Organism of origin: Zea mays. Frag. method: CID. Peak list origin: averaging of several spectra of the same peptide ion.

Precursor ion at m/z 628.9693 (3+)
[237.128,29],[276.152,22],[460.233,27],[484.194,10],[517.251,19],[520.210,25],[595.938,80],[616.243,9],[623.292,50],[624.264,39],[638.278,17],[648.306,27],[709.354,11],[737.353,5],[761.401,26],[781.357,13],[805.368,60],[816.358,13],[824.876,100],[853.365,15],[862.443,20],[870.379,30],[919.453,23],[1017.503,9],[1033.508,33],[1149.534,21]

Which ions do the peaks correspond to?
824.88 [y15++]; 595.94 [y16+++]; 805.37 [b15++]; 623.29 [precursor-NH3+++]; 624.26 [b6]; 1033.51 [y9]; 237.13 [b2]; 648.31 [y5]; 460.23 [y8++]; 761.40 [y6]; 520.21 [y4]; 919.45 [y8]; 276.15 [y2]; 862.44 [y7]; 517.25 [y9++]; 781.36 [y14++]; 816.36 [y15-NH3++]; 709.35 [a7]; 737.35 [b7]

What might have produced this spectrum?
VHSDANLDNGTIKEDEK
Confidence: near certain
Alternatives: none